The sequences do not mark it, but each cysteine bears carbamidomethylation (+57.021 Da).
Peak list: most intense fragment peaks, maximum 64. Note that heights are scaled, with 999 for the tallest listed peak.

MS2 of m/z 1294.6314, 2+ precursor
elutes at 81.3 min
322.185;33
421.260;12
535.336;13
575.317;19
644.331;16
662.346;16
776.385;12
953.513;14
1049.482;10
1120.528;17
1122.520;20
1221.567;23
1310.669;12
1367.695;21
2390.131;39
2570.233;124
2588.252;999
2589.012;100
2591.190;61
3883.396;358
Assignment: VVFSAASGGGDTATGPFNTDTTLVFR 0.90
PTMs: none
Elemental formula: C114H174N30O39
Theoretical neutral mass: 2587.2554 Da
Bonds covered: 10 of 25
Protein: Collagen alpha-2(VIII) chain-like (LOC116053271, A0A8C9X2R0)
Neutral mass: 2587.248 Da
Order not fixed by the main ion series: F3-A6, G10-T12, P16-L23, F25-R26
Peak annotations: 322.185 -> y2; 421.260 -> y3; 575.317 -> b6; 644.331 -> b7-H2O; 662.346 -> b7; 776.385 -> b9; 1049.482 -> b12; 1120.528 -> b13; 1221.567 -> b14; 1310.669 -> y11; 1367.695 -> y12; 2390.131 -> y24; 2588.252 -> p

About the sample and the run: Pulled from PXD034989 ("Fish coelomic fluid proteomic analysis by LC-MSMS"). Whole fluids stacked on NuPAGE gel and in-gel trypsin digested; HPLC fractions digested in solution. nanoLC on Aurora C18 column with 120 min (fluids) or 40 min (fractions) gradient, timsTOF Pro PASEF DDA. Peptides were produced with trypsin as the protease. These spectra were measured on timsTOF Pro.